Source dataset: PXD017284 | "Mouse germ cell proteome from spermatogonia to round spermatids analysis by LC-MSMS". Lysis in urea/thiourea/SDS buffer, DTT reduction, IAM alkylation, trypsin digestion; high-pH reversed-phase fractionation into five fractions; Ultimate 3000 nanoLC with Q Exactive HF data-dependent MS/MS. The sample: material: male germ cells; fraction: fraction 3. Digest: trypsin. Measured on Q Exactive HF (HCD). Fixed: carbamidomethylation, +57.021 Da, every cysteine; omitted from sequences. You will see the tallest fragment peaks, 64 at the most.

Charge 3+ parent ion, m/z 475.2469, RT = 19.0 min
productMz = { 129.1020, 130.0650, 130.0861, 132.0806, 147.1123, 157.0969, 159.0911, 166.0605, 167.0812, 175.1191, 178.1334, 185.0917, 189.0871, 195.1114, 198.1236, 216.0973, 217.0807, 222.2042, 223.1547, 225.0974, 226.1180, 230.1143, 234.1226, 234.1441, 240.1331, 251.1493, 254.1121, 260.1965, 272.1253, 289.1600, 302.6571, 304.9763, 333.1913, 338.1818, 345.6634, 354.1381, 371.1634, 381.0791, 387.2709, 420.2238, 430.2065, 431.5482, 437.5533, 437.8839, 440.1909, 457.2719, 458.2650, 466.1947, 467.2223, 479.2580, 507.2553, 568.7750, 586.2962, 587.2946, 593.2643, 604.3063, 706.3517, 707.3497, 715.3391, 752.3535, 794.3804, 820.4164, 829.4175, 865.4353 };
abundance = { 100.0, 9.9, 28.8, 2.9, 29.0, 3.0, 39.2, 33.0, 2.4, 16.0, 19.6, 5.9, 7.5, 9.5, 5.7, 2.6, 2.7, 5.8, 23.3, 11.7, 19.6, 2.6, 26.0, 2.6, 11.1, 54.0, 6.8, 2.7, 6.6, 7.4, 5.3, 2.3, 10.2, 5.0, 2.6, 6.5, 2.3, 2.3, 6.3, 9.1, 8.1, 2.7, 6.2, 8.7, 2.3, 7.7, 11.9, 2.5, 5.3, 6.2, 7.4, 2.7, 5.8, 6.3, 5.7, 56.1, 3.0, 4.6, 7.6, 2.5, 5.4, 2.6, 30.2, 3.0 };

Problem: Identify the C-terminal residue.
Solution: K = lysine.

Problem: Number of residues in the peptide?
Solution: The peptide is 12 residues long.

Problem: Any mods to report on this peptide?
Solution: No modifications to list.

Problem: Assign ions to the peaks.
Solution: y1 +K (147.1123) | y2 +W (333.1913) | y3 +S (420.2238) | y4 +S (507.2553) | y5 +P (604.3063) | y5++ (302.6571) | y7 +PQ (829.4175) | y8++ +K (479.2580) | y10++ +SE (587.2946) | y11+++ +H (437.5533) | b2 +LH (251.1493) | b3 +S (338.1818) | b4 +E (467.2223) | y1-H2O (129.1020) | y1-NH3 (130.0861) | y5-H2O (586.2962) | y6-NH3 (715.3391) | b5-H2O++ (289.1600) | a2 (223.1547) | internal-PS-CO (157.0969) | internal-PS-H2O (167.0812) | internal-PS (185.0917) | internal-SE-CO (189.0871) | internal-PQ-CO (198.1236) | internal-SE (217.0807) | internal-HS (225.0974) | internal-PQ (226.1180) | internal-PSS-H2O (254.1121) | internal-PSS (272.1253) | internal-HSE (354.1381) | imm(W) (159.0911) | y11+++ isotope (437.8839)

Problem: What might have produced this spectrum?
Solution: LHSEKPQPSSWK - confident, 99%